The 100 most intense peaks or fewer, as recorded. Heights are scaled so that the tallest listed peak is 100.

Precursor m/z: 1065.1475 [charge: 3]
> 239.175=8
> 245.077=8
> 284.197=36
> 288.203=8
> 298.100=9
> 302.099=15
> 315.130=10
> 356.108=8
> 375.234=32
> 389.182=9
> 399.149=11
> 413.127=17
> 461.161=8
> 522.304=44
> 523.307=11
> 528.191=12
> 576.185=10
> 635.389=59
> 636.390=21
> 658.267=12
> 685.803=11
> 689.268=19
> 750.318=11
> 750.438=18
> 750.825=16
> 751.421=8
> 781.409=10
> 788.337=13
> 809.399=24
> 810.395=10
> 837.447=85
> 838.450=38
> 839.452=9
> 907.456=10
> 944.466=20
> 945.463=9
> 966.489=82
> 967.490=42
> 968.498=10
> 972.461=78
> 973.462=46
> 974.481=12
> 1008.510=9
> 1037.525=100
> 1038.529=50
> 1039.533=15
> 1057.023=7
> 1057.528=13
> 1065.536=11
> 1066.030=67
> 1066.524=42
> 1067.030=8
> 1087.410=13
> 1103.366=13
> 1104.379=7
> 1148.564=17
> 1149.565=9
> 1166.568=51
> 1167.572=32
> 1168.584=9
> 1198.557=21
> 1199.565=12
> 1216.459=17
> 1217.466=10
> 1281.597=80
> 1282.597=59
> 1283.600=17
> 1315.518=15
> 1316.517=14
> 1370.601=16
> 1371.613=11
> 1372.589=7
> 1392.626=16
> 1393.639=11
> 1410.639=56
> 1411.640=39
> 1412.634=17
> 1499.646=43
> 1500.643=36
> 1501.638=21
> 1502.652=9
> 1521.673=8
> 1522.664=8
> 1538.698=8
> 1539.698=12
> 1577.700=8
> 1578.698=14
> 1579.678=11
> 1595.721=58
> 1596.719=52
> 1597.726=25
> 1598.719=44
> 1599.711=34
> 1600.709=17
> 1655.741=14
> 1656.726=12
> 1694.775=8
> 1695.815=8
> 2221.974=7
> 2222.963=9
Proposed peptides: {"ALVLDC(+57.02)HYPED(+57.02)EVGQEDEAESDIFSIR": "85%"}
PTMs: carbamidomethylation on C6 and carbamidomethylation on D11; Chemical formula: C136H205N35O52S; Calculated mass: 3192.4194 Da; Bonds covered: 18 of 26; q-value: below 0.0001; Protein match: Complement component 1 Q subcomponent-binding protein, mitochondrial (C1QBP, Q07021); Position in protein: 181-207; Residues whose order the peaks leave open: A1-V3, L4-H7, P9-E10, S21-D22, I26-R27
Explained peaks: 288.203 y2, 375.234 y3, 522.304 y4, 635.389 y5, 837.447 y7, 966.489 y8, 1037.525 y9, 1166.568 y10, 1281.597 y11, 1410.639 y12, 1538.698 y13, 1595.721 y14, 1694.775 y15, 2221.974 y19, 284.197 b3, 809.399 b7, 972.461 b8, 1198.557 b10, 1370.601 b11, 685.803 b11²⁺, 1499.646 b12, 1598.719 b13, 1655.741 b14, 1148.564 y10-H2O, 1392.626 y12-H2O, 1521.673 y13-NH3, 1577.700 y14-H2O, 1578.698 y14-NH3, 944.466 a8, 245.077 internal-ED, 302.099 internal-ED(+57.02), 315.130 internal-GQE, 399.149 internal-PED(+57.02), 461.161 internal-C(+57.02)HY, 528.191 internal-PED(+57.02)E, 576.185 internal-DC(+57.02)HY, 523.307 y4+i, 636.390 y5+i, 810.395 b7+i, 838.450 y7+i, 839.452 y7+2i, 945.463 a8+i, 967.490 y8+i, 968.498 y8+2i, 973.462 b8+i, 1038.529 y9+i, 1039.533 y9+2i, 1149.565 y10-H2O+i, 1167.572 y10+i, 1168.584 y10+2i, 1199.565 b10+i, 1282.597 y11+i, 1283.600 y11+2i, 1371.613 b11+i, 1393.639 y12-H2O+i, 1411.640 y12+i, 1412.634 y12+2i, 1500.643 b12+i, 1501.638 b12+2i, 1502.652 b12+3i, 1522.664 y13-NH3+i, 1539.698 y13+i, 1596.719 y14+i, 1597.726 y14+2i, 1599.711 b13+i, 1600.709 b13+2i, 2222.963 y19+i

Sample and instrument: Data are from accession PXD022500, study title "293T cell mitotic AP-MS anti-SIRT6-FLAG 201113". In terms of species, the sample is from Homo sapiens. Sample details: strain: HEK293T; material: cells; treatment: paclitaxel (mitotic arrest); time: mitosis; medium: DMEM with 10% fetal bovine serum; extract: anti-FLAG immunoprecipitation, in-gel digest. Peptides were produced with trypsin as the protease. The spectra come from Q Exactive HF, and fragmentation was by HCD.